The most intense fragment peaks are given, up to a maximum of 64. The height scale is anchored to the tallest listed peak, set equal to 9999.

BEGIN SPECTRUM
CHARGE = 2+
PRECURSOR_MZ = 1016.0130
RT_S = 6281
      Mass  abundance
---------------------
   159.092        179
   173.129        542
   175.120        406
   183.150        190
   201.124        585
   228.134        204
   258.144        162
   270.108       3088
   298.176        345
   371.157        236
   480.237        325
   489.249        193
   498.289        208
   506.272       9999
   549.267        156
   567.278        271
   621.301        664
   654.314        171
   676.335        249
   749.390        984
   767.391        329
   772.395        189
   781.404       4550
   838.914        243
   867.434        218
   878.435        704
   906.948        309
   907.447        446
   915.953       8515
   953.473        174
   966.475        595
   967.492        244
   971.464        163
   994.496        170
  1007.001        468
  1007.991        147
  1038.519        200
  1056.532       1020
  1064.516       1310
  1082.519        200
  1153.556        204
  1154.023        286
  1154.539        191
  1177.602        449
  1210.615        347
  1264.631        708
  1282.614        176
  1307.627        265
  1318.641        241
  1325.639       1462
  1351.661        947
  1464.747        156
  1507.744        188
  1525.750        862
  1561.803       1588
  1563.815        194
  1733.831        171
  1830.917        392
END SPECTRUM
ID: VTPGDPLSSLWEKDPSFR
Confidence: very high, 99%
Alternative assignments: none in contention
Share of listed intensity explained: 87%; Cleavages seen: 15 of 17; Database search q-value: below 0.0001; Protein: Death domain-containing protein (NEMVEDRAFT_v1g237924, A7RFT1); Protein positions: 294-311; Protein's organism: Nematostella vectensis; Measured neutral mass: 2030.011 Da
Fragment matches: y4 506.272, y16^2+ 915.953, y13^2+ 781.404, internal PGD 270.108, y13 1561.803, y8 1064.516, y6 749.390, y11 1351.661, b14 1525.750, y10 1264.631, y7 878.435, y5 621.301, y17^2+ 966.475, b2 201.124, a2 173.129, prec-H2O^2+ 1007.001, y9 1177.602, y16-NH3^2+ 907.447, y1 175.120, y16 1830.917, b3 298.176, b8 767.391, y16-H2O^2+ 906.948, b6 567.278, y11^2+ 676.335, y14^2+ 838.914, internal TPGD 371.157, y15^2+ 867.434, internal PLSSL 498.289, y4-NH3 489.249, y13-H2O^2+ 772.395, b14-H2O 1507.744, W immonium 159.092, b12 1282.614, y15 1733.831, internal EK 258.144, b6-H2O 549.267, y12 1464.747

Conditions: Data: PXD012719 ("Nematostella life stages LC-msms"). The sample is from Nematostella vectensis. Eggs dejellied with cysteine; lysis in 8 M urea/ammonium bicarbonate, DTT/iodoacetamide, trypsin digestion, C18 StageTip desalting; nanoUHPLC 180-min gradient on 50 cm PepMap C18, Q Exactive Plus, data-dependent top-15 HCD. Protein cleavage by trypsin. Fragmentation by HCD.